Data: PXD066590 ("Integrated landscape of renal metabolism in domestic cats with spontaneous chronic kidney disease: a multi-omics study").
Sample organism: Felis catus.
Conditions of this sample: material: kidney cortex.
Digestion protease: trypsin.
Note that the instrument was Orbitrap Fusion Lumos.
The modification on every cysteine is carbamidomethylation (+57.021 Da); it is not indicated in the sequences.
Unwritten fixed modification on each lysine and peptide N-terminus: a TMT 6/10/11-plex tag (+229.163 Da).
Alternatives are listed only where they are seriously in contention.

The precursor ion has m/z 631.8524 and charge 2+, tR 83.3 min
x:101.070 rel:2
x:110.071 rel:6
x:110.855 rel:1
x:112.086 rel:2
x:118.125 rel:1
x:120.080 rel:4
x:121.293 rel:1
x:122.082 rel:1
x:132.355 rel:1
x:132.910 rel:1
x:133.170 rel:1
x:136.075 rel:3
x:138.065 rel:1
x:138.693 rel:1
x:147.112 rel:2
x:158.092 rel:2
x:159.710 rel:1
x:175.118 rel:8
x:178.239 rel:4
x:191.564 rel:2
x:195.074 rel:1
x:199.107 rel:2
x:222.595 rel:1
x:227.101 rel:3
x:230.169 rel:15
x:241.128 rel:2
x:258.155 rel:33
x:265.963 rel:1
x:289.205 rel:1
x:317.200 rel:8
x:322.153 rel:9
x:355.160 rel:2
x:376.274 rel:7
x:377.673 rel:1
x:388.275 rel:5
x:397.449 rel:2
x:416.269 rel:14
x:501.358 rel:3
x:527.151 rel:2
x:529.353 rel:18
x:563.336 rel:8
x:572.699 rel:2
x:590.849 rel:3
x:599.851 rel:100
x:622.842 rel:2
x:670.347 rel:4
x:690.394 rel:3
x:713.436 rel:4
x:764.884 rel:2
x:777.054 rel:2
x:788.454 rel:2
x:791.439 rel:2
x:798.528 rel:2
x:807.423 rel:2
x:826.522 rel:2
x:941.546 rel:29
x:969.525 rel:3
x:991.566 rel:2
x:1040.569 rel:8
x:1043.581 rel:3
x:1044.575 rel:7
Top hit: SVLPSLDM[Oxidation]R (99%)
Modifications: oxidation on M8
Chemical formula: C51[13C]4H96N13[15N]O17S
Calculated monoisotopic mass: 1261.6903 Da
Precursor error: -0.1 ppm
Matched intensity: 71%
Bond coverage: 7 of 8
From protein: D-amino-acid oxidase (DAO, A0ABI8ACL7)
Position in protein: 25-33
Protein's organism: Felis catus
Neutral mass: 1261.690 Da
Explained peaks:
599.851,prec-CH4SO^2
258.155,y_2-CH4SO
941.546,b_7
529.353,b_3
230.169,whole tag
416.269,b_2
322.153,y_2
317.200,b_1
175.118,y_1
388.275,a_2
670.347,y_6-CH4SO
713.436,b_5
501.358,a_3
798.528,a_6
158.092,y_1-NH3
622.842,prec-H2O^2
826.522,b_6
112.086,immonium R-NH3
289.205,a_1